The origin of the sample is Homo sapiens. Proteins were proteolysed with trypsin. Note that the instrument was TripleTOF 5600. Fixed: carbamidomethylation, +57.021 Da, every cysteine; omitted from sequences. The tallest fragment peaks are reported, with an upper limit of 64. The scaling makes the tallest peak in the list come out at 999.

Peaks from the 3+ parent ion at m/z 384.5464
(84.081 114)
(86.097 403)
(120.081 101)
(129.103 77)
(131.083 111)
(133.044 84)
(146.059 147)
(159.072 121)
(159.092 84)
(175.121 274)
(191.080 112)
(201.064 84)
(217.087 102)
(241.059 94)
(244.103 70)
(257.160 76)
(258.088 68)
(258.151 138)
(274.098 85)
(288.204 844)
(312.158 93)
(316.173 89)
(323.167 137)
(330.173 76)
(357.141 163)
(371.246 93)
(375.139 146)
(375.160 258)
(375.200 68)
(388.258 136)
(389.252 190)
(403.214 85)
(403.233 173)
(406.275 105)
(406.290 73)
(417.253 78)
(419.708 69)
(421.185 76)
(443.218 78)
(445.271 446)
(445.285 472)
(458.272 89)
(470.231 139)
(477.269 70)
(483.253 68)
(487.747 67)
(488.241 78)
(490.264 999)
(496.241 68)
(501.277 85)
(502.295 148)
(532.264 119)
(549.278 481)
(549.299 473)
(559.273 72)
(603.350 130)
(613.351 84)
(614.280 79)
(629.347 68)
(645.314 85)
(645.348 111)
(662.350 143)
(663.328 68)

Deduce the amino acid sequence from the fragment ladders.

The precursor has m/z 384.5464 and charge 3+, which gives a neutral mass of 1150.617 Da.

y series read C-terminus first; origin at water plus a proton (19.018):
y1 175.121: +156.103 = R
y2 288.204: +113.083 = L/I
y3 403.233: +115.029 = D
y4 490.264: +87.031 = S
y5 603.350: +113.086 = L/I
Remainder from the last y ion to MH+: 548.27 = an unassigned stretch

b ladder from the N-terminus, baseline proton = 1.007:
b? 389.252: +388.245 = an unassigned stretch
b? 549.278: +160.026 = C(+57.02)

Partial sequence: (388.245 Da)CLSDLR. Any L could be I.

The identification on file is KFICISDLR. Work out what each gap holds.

Gap 388.245 -> KFI (388.247)
Whole peptide: calculated 1150.617 Da, measured 1150.617.

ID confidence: confident
Peaks accounted for:
  84.081 imm(K-NH3)
  86.097 imm(L/I)
  120.081 imm(F)
  133.044 imm(C(cam))
  175.121 y1
  288.204 y2
  371.246 b3-H2O
  375.200 b6^2
  389.252 b3
  403.233 y3
  490.264 y4
  532.264 b4-NH3
  549.278 b4
  603.350 y5
  645.348 b5-NH3